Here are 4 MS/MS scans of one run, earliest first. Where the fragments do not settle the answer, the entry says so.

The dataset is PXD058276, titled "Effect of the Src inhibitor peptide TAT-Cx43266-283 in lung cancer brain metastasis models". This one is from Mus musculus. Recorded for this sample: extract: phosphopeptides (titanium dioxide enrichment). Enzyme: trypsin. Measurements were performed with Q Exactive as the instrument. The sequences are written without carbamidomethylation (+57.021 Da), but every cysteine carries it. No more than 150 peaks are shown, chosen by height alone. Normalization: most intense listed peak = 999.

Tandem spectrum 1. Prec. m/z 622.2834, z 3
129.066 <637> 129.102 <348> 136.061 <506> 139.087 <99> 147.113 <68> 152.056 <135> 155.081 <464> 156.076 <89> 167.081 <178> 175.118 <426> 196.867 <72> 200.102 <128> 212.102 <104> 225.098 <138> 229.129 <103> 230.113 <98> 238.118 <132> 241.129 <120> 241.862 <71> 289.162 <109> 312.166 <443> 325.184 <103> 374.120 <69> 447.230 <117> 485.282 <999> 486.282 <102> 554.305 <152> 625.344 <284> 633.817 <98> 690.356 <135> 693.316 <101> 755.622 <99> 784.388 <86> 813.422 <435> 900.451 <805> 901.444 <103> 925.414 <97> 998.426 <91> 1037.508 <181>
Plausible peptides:
#1 AGAGMITQHSSTAS[Phospho]PVNR (prob. 99%)
Modified residues: phosphorylation on S14 | Calculated monoisotopic mass: 1863.8299 Da | Error: -0.8 ppm | Observed mass: 1863.828 Da
Matched peaks: {"129.07": "b2", "175.12": "y1", "200.10": "b3", "212.10": "int(TQ-H2O)", "225.10": "int(HS)", "230.11": "int(TQ)", "289.16": "y2", "485.28": "y4", "486.28": "y4 13C", "554.31": "y5-H3PO4", "625.34": "y6-H3PO4", "633.82": "y12-H3PO4^2", "690.36": "y13-H3PO4^2", "784.39": "y15-H3PO4^2", "813.42": "y8-H3PO4", "900.45": "y9-H3PO4", "998.43": "y9", "1037.51": "y10-H3PO4"}

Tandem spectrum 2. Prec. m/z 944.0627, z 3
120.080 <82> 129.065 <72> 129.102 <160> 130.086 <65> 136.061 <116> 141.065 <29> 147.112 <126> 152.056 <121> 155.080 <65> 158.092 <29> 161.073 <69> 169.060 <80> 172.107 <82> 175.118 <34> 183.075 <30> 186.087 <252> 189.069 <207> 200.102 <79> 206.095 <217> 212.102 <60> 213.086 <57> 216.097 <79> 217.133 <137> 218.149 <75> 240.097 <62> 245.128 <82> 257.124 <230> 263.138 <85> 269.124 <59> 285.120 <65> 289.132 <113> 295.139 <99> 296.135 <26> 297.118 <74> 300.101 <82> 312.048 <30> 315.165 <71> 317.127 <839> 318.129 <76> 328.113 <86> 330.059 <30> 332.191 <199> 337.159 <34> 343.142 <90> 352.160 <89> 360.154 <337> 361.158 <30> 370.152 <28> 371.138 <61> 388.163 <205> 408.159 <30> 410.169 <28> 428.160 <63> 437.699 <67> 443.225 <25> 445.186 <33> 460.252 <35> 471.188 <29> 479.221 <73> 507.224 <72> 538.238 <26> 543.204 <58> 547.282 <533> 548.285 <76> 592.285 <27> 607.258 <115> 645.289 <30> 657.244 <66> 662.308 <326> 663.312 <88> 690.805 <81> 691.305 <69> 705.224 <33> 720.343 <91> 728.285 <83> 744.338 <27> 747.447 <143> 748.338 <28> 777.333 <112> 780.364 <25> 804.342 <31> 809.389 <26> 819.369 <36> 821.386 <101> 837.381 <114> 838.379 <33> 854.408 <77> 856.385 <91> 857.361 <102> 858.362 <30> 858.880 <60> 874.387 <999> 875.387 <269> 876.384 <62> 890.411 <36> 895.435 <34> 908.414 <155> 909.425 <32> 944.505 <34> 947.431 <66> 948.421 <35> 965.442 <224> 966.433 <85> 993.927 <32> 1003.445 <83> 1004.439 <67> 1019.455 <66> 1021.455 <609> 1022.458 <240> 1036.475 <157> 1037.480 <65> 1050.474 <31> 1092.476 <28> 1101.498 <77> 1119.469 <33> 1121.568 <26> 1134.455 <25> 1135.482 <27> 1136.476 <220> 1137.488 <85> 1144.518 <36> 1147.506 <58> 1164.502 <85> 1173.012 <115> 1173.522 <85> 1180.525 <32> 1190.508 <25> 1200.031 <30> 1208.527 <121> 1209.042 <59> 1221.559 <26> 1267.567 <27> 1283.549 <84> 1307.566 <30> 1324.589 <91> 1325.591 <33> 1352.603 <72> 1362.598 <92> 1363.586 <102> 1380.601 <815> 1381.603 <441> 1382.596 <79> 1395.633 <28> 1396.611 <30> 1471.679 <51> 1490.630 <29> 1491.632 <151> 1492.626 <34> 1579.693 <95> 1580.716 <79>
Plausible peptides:
#1 MGQAGSTIS[Phospho]NSHAQPFDFPDDSQNAK (prob. 65%)
#2 MGQAGSTISNS[Phospho]HAQPFDFPDDSQNAK (prob. 30%)
The peaks do not settle the modification site.
Observed mass: 2829.166 Da
Matched peaks under the best match: {"120.08": "imm. F", "129.07": "int(AG)", "129.10": "y1-H2O", "130.09": "y1-NH3", "147.11": "y1", "158.09": "int(GQ-CO)", "161.07": "a2", "172.11": "int(QA-CO)", "186.09": "int(GQ)", "189.07": "b2", "200.10": "int(QA)", "213.09": "int(PD)", "216.10": "int(SQ)", "217.13": "int(PF-CO)", "218.15": "y2", "245.13": "int(PF)", "257.12": "int(GQA)", "289.13": "a3", "296.14": "int(SHA)", "300.10": "b3-NH3", "315.17": "y3-NH3", "317.13": "b3", "318.13": "b3 13C", "328.11": "int(PDD)", "332.19": "y3", "337.16": "int(HAQ)", "360.15": "int(PFD)", "361.16": "int(PFD) 13C", "370.15": "b4-H2O", "371.14": "b4-NH3", "388.16": "b4", "410.17": "int(FDF)", "428.16": "b5-NH3", "437.70": "y8^2", "443.23": "y4-NH3", "445.19": "b5", "460.25": "y4", "507.22": "int(PFDF)", "543.20": "int(PDDSQ)", "547.28": "y5", "548.29": "y5 13C", "657.24": "int(PDDSQN)", "662.31": "y6", "663.31": "y6 13C", "690.81": "y12^2", "691.31": "y12^2 13C", "777.33": "y7", "857.36": "y8-NH3", "858.36": "y8-NH3 13C", "858.88": "y15^2", "874.39": "y8", "875.39": "y8 13C", "876.38": "y8 13C2", "993.93": "y18-H3PO4^2", "1003.45": "y9-H2O", "1004.44": "y9-H2O 13C", "1021.46": "y9", "1022.46": "y9 13C", "1050.47": "y19-H3PO4^2", "1136.48": "y10", "1137.49": "y10 13C", "1144.52": "y21-H3PO4^2", "1173.01": "y22-H3PO4^2", "1173.52": "y22-H3PO4^2 13C", "1283.55": "y11", "1352.60": "b14-H3PO4", "1362.60": "y12-H2O", "1363.59": "y12-NH3", "1380.60": "y12", "1381.60": "y12 13C", "1382.60": "y12 13C2", "1491.63": "y13-NH3", "1492.63": "y13-NH3 13C", "1579.69": "y14"}

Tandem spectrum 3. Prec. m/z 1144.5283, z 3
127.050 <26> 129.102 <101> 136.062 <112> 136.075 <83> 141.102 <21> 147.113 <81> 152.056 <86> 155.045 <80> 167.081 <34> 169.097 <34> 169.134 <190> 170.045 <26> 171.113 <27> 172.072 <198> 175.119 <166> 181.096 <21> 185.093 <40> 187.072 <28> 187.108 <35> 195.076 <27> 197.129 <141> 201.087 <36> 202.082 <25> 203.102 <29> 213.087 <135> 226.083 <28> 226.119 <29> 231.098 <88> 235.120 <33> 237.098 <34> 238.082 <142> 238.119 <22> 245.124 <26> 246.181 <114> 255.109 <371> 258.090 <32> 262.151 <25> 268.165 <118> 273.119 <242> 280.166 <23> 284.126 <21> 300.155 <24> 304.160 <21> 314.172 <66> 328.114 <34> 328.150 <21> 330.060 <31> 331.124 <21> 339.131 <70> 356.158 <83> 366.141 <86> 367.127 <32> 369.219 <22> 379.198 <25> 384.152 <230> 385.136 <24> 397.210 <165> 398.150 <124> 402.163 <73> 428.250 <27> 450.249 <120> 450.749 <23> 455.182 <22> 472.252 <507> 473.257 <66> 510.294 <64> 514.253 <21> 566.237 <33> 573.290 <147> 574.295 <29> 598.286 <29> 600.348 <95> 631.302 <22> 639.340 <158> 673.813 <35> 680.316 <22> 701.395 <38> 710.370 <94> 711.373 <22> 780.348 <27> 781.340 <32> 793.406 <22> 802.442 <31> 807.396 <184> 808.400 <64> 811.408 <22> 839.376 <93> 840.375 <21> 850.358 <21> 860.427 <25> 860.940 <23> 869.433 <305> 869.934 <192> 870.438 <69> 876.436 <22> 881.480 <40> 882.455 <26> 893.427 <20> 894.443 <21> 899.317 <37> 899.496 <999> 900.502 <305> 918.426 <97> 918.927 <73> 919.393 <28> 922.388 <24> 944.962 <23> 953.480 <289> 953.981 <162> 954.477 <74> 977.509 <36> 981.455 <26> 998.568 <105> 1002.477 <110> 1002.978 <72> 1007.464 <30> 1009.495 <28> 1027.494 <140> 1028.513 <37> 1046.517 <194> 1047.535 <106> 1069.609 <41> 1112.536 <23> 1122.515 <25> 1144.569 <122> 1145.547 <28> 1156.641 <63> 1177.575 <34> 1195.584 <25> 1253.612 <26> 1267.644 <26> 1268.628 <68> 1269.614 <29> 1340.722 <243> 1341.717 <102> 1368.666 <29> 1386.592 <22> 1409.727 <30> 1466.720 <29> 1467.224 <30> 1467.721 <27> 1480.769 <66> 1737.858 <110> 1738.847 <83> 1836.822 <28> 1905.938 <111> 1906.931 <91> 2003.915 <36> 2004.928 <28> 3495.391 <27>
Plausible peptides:
#1 GNTEPVAELEATTDPAPCAS[Phospho]PSSAVPTTKPAER (prob. 99%)
Modified residues: phosphorylation on S20 | Calculated monoisotopic mass: 3430.5600 Da | Error: +0.9 ppm | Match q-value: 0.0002 | Observed mass: 3430.563 Da
Matched peaks: {"141.10": "int(PA-CO)", "155.05": "b2-NH3", "167.08": "int(PS-H2O)", "169.10": "int(PA)", "169.13": "int(PV-CO)", "171.11": "int(VA)", "172.07": "b2", "175.12": "y1", "185.09": "int(PS)", "197.13": "int(PV)", "201.09": "int(AE)", "203.10": "int(TT)", "213.09": "int(DP)", "231.10": "int(TE)", "245.12": "a3", "255.11": "b3-H2O", "258.09": "int(PC)", "268.17": "int(PVA)", "273.12": "b3", "284.13": "int(DPA)", "300.16": "int(VAE)", "304.16": "y2", "314.17": "int(AEL)", "328.15": "int(TEP)", "384.15": "b4-H2O", "385.14": "b4-NH3", "397.21": "int(EPVA)", "402.16": "b4", "428.25": "int(PTTK)", "450.25": "y8^2", "450.75": "y8^2 13C", "472.25": "y4", "473.26": "y4 13C", "510.29": "int(PVAEL)", "598.29": "b6", "600.35": "y5", "639.34": "int(PVAELE)", "701.40": "y6", "780.35": "b8-H2O", "781.34": "b8-NH3", "802.44": "y7", "869.43": "y17-H3PO4^2", "869.93": "y17-H3PO4^2 13C", "870.44": "y17-H3PO4^2 13C2", "881.48": "y8-H2O", "893.43": "b9-H2O", "899.50": "y8", "900.50": "y8 13C", "918.43": "y17^2", "918.93": "y17^2 13C", "953.48": "y19-H3PO4^2", "953.98": "y19-H3PO4^2 13C", "954.48": "y19-H3PO4^2 13C2", "998.57": "y9", "1002.48": "y19^2", "1002.98": "y19^2 13C", "1069.61": "y10", "1156.64": "y11", "1268.63": "y25-H3PO4^2", "1340.72": "y13", "1341.72": "y13 13C", "1368.67": "y27-H3PO4^2", "1409.73": "y14-H3PO4", "1466.72": "y29-H3PO4^2", "1467.22": "y29-H3PO4^2 13C", "1467.72": "y29-H3PO4^2 13C2", "1480.77": "y15-H3PO4", "1737.86": "y17-H3PO4", "1738.85": "y17-H3PO4 13C", "1836.82": "b18-NH3", "1905.94": "y19-H3PO4", "1906.93": "y19-H3PO4 13C", "2003.92": "y19", "2004.93": "y19 13C"}

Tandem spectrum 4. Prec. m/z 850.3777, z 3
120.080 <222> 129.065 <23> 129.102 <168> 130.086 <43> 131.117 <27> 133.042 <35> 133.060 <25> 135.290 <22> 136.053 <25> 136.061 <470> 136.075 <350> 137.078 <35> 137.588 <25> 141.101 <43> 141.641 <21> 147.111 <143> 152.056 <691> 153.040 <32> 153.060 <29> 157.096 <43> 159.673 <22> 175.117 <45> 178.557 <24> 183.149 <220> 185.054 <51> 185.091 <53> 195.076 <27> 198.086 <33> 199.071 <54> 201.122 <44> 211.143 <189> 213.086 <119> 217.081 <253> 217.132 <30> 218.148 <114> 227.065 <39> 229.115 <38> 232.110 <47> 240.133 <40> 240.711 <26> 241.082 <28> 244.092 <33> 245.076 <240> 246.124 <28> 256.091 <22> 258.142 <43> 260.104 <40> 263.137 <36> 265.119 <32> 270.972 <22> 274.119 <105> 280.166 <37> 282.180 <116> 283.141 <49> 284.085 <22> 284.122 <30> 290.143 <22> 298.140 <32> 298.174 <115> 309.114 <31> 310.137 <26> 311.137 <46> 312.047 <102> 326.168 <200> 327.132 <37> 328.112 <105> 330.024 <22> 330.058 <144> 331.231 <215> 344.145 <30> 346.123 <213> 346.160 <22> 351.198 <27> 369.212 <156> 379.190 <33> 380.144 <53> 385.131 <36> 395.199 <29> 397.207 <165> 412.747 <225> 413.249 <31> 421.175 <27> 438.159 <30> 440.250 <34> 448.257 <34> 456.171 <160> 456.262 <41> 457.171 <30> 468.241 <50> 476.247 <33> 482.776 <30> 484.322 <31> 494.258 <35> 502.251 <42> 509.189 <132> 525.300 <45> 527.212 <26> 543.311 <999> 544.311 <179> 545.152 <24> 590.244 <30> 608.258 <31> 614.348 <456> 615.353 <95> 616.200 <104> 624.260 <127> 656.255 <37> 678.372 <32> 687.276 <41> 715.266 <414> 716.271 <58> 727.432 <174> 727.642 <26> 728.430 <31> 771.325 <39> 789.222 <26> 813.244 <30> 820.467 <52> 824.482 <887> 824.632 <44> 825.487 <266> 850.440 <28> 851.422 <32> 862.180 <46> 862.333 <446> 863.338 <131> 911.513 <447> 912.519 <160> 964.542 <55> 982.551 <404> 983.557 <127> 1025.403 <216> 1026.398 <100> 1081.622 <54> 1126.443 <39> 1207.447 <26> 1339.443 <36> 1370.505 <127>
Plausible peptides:
#1 AGS[Phospho]EECVFYTDEVASPLAPDLAK (prob. 99%)
Modified residues: phosphorylation on S3 | Calculated monoisotopic mass: 2548.1081 Da | Error: +1.3 ppm | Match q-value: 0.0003 | Observed mass: 2548.111 Da
Matched peaks: {"120.08": "imm. F", "129.07": "b2", "129.10": "y1-H2O", "130.09": "y1-NH3", "133.04": "imm. C(cam)", "136.08": "imm. Y", "137.08": "imm. Y 13C", "147.11": "y1", "157.10": "int(SP-CO)", "183.15": "int(PL-CO)", "185.09": "int(SP)", "198.09": "b3-H3PO4", "199.07": "int(TD-H2O)", "201.12": "y2-NH3", "211.14": "int(PL)", "213.09": "int(PD)", "217.08": "int(TD)", "218.15": "y2", "227.07": "int(DE-H2O)", "229.12": "int(EV)", "232.11": "int(CV-CO)", "240.13": "int(VAS-H2O)", "245.08": "int(DE)", "258.14": "int(VAS)", "260.10": "int(CV)", "265.12": "int(YT)", "280.17": "int(SPL-H2O)", "282.18": "int(PLA)", "283.14": "int(FY-CO)", "284.12": "int(APD)", "298.17": "int(SPL)", "311.14": "int(FY)", "326.17": "int(PDL)", "327.13": "b4-H3PO4", "328.11": "int(TDE-H2O)", "331.23": "y3", "344.15": "int(DEV)", "346.12": "int(TDE)", "369.21": "int(ASPL)", "380.14": "int(YTD)", "397.21": "int(LAPD)", "412.75": "y8^2", "413.25": "y8^2 13C", "456.17": "b5-H3PO4", "456.26": "y9^2", "457.17": "b5-H3PO4 13C", "482.78": "y10-H2O^2", "494.26": "int(PLAPD)", "525.30": "y5-H2O", "527.21": "int(FYTD)", "543.31": "y5", "544.31": "y5 13C", "614.35": "y6", "615.35": "y6 13C", "616.20": "b6-H3PO4", "715.27": "b7-H3PO4", "716.27": "b7-H3PO4 13C", "727.43": "y7", "728.43": "y7 13C", "813.24": "b7", "824.48": "y8", "825.49": "y8 13C", "862.33": "b8-H3PO4", "863.34": "b8-H3PO4 13C", "911.51": "y9", "912.52": "y9 13C", "964.54": "y10-H2O", "982.55": "y10", "983.56": "y10 13C", "1025.40": "b9-H3PO4", "1026.40": "b9-H3PO4 13C", "1081.62": "y11", "1126.44": "b10-H3PO4", "1339.44": "b11", "1370.51": "b12-H3PO4"}